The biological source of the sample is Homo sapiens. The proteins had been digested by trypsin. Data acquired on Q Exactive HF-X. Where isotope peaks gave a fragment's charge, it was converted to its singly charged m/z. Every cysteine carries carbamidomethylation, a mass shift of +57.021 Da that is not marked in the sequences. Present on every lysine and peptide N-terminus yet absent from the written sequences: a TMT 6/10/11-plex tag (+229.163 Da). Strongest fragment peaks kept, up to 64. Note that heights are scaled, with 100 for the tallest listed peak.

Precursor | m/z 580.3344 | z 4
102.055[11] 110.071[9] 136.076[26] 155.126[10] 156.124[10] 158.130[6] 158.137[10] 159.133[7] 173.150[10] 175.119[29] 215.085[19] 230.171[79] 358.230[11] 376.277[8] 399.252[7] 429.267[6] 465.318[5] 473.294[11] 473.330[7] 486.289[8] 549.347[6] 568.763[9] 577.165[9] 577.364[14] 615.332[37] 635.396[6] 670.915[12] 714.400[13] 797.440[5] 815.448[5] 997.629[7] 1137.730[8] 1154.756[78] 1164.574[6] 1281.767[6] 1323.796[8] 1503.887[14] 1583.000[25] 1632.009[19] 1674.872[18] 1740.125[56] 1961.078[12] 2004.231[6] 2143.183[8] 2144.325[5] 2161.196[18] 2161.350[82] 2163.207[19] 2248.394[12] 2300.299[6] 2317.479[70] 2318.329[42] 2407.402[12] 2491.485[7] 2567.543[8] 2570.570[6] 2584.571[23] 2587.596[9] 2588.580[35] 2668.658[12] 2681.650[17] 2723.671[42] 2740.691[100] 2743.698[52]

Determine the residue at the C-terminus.
K, lysine.

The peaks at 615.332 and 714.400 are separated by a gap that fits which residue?
Delta = 99.068; match: valine (V) (residue mass 99.068).

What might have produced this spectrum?
QAGEVTYADAHKGRK
Probability: 99%

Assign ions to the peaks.
cleaved tag (230.171), y6 (1154.756), precursor (2318.329), b4 (615.332), Y immonium (136.076), y9 (1503.887), b5 (714.400), y8(2+) (670.915), b1 (358.230), E immonium (102.055), H immonium (110.071), y1 (376.277), y8-NH3 (1323.796), b3 (486.289), y6-NH3 (1137.730), b9 (1164.574), b2 (429.267), y7(2+) (635.396), b6 (815.448), b6-H2O (797.440), y4-NH3(2+) (465.318)

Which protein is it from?
Serine/arginine-rich splicing factor 4 (SRSF4, Q08170), residues 126 to 140.

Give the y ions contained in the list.
y1, y6, y7, y8 and y9.

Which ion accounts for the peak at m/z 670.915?
Peak m/z 670.915 -> y8(2+): the last 8 residues (ADAHKGRK), charge 2+.

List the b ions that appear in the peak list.
b1, b2, b3, b4, b5, b6 and b9.